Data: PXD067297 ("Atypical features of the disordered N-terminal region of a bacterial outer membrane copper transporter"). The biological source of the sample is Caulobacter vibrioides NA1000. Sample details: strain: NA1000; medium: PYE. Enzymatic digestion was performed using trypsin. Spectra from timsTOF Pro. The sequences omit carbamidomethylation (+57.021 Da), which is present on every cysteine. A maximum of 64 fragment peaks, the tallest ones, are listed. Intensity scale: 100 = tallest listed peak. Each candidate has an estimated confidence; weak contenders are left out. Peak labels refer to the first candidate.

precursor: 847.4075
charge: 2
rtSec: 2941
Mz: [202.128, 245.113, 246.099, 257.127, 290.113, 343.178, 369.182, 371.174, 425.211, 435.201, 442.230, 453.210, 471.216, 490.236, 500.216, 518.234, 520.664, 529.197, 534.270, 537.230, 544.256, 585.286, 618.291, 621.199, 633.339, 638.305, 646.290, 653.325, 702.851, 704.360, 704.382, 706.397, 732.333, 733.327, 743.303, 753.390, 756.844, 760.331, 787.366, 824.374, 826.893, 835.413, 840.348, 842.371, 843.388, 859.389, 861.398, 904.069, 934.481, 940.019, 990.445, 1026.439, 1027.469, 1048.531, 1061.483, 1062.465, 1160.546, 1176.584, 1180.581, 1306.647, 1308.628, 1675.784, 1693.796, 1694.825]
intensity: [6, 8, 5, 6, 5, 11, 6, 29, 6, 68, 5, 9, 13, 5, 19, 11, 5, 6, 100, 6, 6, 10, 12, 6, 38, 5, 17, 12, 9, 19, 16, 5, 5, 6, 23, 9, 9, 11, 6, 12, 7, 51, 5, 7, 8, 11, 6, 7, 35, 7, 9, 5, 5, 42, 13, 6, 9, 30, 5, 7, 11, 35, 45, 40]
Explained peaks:
* 435.20 = y3 +EMR
* 534.27 = y4 +V
* 633.34 = y5 +V
* 704.38 = y6 +A
* 835.41 = y7 +M
* 934.48 = y8 +V
* 1048.53 = y9 +N
* 1176.58 = y10 +Q
* 653.33 = y11++ +E
* 702.85 = y12++ +V
* 753.39 = y13++ +T
* 290.11 = b3 +GMT
* 518.23 = b5 +VE
* 646.29 = b6 +Q
* 760.33 = b7 +N
* 859.39 = b8 +V
* 990.45 = b9 +M
* 1061.48 = b10 +A
* 1160.55 = b11 +V
* 371.17 = b4-H2O
* 500.22 = b5-H2O
* 743.30 = b7-NH3
* 842.37 = b8-NH3
* 490.24 = a5
* 618.29 = a6
* 732.33 = a7
Top hit: GMTVEQNVMAVVEMR, secure
Modified residues: none; Molecular formula: C69H120N20O23S3; Calculated mass: 1692.7997 Da; Source protein: Lipopolysaccharide export system ATP-binding protein LptB (CCNA_03714, A0A0H3CCX7); Position in protein: 99-113; Protein's organism: Caulobacter vibrioides; Stretches of unproven order: G1-M2, E13-R15